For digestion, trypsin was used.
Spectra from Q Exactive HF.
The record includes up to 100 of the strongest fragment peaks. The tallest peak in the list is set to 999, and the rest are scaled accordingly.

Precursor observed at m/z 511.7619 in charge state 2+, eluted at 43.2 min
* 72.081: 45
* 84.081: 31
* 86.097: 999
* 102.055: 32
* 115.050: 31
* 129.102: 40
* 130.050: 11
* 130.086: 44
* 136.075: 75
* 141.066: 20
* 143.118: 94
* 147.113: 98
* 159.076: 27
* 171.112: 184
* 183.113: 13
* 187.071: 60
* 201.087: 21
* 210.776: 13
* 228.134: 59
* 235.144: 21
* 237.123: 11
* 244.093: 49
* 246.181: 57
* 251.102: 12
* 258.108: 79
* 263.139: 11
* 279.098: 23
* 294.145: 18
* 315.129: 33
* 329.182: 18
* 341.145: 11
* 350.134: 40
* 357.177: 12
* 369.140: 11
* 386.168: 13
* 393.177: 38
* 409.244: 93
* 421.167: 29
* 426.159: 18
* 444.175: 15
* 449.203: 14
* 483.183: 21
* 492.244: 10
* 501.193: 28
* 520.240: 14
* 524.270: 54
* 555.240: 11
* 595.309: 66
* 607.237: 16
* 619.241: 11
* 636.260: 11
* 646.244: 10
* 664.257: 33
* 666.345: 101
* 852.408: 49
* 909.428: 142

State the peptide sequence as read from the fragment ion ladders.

Charge 2+ and m/z 511.7619 put the neutral mass of the precursor at 1021.509 Da.

The y ladder begins at 19.018 (water plus a proton) and is read from the C-terminus:
y1 147.113: +128.095 = K
y2 246.181: +99.068 = V
y3 409.244: +163.063 = Y
y4 524.270: +115.026 = D
y5 595.309: +71.039 = A
y6 666.345: +71.036 = A
y 852.408: +186.063 = tentatively W, or A + D, or E + G, order unknown
y 909.428: +57.020 = G
The gap from the last y ion to the whole peptide (MH+) is 113.09, which corresponds to L/I

For the b series, read from the N-terminus and start from a proton (1.007):
b2 171.112: +170.105 = tentatively A + V, or G + L/I, order unknown
b3 228.134: +57.022 = G
b4 357.177: +129.043 = E

The peptide matched here is LGGEAADYVK; its mass is calculated as 1021.508 Da. The masses do not tell L from I, so that choice is not read from the ladders.

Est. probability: 0.99
Ion assignments:
- imm V, 72.081
- imm K-17, 84.081
- imm L/I, 86.097
- imm E, 102.055
- int. GG, 115.050
- y1-18, 129.102
- y1-17, 130.086
- imm Y, 136.075
- a2, 143.118
- y1, 147.113
- int. GE-28, 159.076
- b2, 171.112
- int. GE, 187.071
- int. EA, 201.087
- b3, 228.134
- int. YV-28, 235.144
- int. GGE, 244.093
- y2, 246.181
- int. DY-28, 251.102
- int. GEA, 258.108
- int. YV, 263.139
- int. DY, 279.098
- int. GGEA, 315.129
- a4, 329.182
- int. ADY, 350.134
- b4, 357.177
- y3, 409.244
- int. ADYV, 449.203
- y4, 524.270
- y5, 595.309
- y6, 666.345
- y8, 852.408
- y9, 909.428